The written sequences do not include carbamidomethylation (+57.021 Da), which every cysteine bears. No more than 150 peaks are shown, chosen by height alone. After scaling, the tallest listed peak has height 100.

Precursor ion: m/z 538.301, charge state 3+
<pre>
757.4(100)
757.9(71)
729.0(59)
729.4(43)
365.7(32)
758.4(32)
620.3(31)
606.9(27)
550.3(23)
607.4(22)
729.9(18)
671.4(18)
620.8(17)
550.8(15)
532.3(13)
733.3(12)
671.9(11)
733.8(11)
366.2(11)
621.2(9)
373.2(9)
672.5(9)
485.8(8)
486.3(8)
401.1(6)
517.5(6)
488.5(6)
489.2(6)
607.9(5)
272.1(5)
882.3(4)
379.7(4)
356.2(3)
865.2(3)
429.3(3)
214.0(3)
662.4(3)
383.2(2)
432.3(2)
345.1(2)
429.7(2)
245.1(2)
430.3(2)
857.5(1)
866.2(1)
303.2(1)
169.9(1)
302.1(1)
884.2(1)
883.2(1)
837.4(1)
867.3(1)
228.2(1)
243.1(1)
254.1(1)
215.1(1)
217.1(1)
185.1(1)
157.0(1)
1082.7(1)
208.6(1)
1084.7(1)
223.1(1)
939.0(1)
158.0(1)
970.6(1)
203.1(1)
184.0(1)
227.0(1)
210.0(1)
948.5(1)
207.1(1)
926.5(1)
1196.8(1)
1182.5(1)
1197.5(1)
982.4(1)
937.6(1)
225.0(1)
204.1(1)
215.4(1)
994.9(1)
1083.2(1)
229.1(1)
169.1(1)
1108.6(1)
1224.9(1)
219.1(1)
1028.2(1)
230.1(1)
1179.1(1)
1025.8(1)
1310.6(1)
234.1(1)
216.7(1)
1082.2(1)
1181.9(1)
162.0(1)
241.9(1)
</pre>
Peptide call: VGDEIEIVGLRPTSK
How sure: 99%
Molecular formula: C70H121N19O24 | Calculated mass: 1611.8832 Da | Matched intensity: 42% | From protein: Elongation factor Tu (tuf, A0A1E7YQP0) | Measured neutral mass: 1611.881 Da
Labelled peaks: 272.1: b3, 373.2: a4, 379.7: y7 2+, 383.2: b4-H2O, 401.1: b4, 429.3: y8 2+, 432.3: y4, 485.8: y9 2+, 532.3: precursor-H2O 3+, 550.3: y10 2+, 606.9: y11 2+, 662.4: y12-H2O 2+, 671.4: y12 2+, 729.0: y13 2+, 733.8: b14 2+, 757.4: y14 2+

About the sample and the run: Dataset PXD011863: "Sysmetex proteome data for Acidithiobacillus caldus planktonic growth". Origin (species): Acidithiobacillus caldus. Conditions of this sample: material: planktonic cells. Protease for the digest: trypsin. Spectra were acquired on LTQ Orbitrap Elite. Expect fragment mass errors of up to 0.5 m/z.